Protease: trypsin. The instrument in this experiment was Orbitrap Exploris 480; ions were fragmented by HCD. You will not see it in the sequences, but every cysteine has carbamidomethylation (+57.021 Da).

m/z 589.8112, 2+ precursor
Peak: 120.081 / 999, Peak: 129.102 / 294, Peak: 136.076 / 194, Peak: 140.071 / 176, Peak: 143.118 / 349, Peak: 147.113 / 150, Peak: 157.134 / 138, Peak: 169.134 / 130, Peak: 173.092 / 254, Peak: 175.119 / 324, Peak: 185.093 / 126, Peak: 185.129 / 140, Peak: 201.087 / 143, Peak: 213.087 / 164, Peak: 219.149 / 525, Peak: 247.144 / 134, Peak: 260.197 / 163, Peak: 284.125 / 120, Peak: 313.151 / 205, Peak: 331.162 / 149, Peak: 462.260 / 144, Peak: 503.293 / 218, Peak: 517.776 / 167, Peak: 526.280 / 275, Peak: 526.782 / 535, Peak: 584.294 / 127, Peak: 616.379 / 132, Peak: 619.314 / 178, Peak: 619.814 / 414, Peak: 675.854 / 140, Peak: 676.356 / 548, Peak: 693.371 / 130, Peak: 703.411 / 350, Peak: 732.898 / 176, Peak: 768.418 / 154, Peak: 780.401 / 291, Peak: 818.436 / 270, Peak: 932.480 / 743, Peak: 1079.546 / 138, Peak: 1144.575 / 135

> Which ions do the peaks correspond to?
175.119 = y1 +R, 503.293 = y4 +TLN, 616.379 = y5 +L, 703.411 = y6 +S, 818.436 = y7 +D, 932.480 = y8 +N, 1079.546 = y9 +F, 247.144 = b2 +VF, 219.149 = a2, 120.081 = imm. F

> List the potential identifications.
VFNDSLTLNR
Confidence: almost certain, 99%
Alternative assignments: nothing close

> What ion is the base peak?
m/z 120.081 is due to imm. F, that is, the immonium ion of phenylalanine.

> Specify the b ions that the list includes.
b2.

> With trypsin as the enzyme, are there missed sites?
It has none.